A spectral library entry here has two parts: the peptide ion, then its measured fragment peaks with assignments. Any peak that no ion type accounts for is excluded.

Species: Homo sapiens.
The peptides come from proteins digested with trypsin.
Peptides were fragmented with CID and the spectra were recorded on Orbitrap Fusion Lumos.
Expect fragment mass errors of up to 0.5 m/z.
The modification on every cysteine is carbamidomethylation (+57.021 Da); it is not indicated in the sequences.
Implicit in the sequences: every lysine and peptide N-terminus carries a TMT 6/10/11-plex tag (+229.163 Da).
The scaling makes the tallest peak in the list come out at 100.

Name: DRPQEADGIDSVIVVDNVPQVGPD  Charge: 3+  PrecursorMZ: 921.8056
288.15 3 y3
387.30 4 y4
606.44 6 b9²⁺
612.39 33 y6
613.31 3 y6 M+1
663.91 3 b10²⁺
707.41 3 b11²⁺
756.90 16 b12²⁺
813.60 28 b13²⁺
863.03 32 b14²⁺
912.69 19 b15²⁺
940.45 8 y9
970.07 4 b16²⁺
1027.03 5 b17²⁺
1039.60 15 y10
1076.67 100 b18²⁺
1138.64 11 y11
1139.67 3 y11 M+1
1189.24 24 b20²⁺
1238.79 59 b21²⁺
1251.74 11 y12
1267.25 24 b22²⁺
How sure: 0.99